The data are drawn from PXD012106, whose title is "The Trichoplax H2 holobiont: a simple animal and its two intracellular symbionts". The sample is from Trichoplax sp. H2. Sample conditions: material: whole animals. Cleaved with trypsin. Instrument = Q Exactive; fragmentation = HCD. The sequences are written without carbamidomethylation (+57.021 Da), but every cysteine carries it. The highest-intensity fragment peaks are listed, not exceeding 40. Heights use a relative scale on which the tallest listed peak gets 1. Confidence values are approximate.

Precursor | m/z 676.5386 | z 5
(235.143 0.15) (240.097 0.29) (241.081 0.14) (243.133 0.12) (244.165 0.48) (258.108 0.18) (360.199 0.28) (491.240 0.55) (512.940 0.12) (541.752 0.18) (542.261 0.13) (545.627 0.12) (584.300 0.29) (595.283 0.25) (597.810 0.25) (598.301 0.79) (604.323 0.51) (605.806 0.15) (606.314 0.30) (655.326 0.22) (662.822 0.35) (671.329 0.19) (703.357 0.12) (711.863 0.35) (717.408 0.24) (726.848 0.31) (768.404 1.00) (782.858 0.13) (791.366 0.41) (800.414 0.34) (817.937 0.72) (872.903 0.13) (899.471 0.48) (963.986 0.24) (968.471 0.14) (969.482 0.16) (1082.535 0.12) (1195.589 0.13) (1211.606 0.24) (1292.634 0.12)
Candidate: VKDDHPWFGIEQEYVLLDHEKPLCWPK - 99%
Calculated mass: 3377.6543 Da
Error: +0.7 ppm
Protein: Glutamine synthetase (TRIADDRAFT_49883, B3RP27)
Measured neutral mass: 3377.657 Da
Order not shown by the fragments: V1-H5, P6-G9, H19-K21, L23-W25, P26-K27
Assignments:
(235.143 0.15)[unknown] (240.097 0.29)[int(EQ-H2O)] (241.081 0.14)[unknown] (243.133 0.12)[int(IE)] (244.165 0.48)[y2] (258.108 0.18)[int(EQ)] (360.199 0.28)[unknown] (491.240 0.55)[unknown] (512.940 0.12)[unknown] (541.752 0.18)[b9^2] (542.261 0.13)[unknown] (545.627 0.12)[y13^3] (584.300 0.29)[unknown] (595.283 0.25)[b5] (597.810 0.25)[y9^2] (598.301 0.79)[b10^2] (604.323 0.51)[unknown] (605.806 0.15)[unknown] (606.314 0.30)[unknown] (655.326 0.22)[y10^2] (662.822 0.35)[b11^2] (671.329 0.19)[unknown] (703.357 0.12)[y5] (711.863 0.35)[y11^2] (717.408 0.24)[unknown] (726.848 0.31)[b12^2] (768.404 1.00)[y12^2] (782.858 0.13)[b13-NH3^2] (791.366 0.41)[b13^2] (800.414 0.34)[y6] (817.937 0.72)[y13^2] (872.903 0.13)[b14^2] (899.471 0.48)[y14^2] (963.986 0.24)[y15^2] (968.471 0.14)[unknown] (969.482 0.16)[unknown] (1082.535 0.12)[unknown] (1195.589 0.13)[b10] (1211.606 0.24)[unknown] (1292.634 0.12)[unknown]
Another precursor seems to contribute: FVIHNVEELEVLLMANR (3+), giving y3 360.199, y4 491.240, y5 604.323, y6 717.408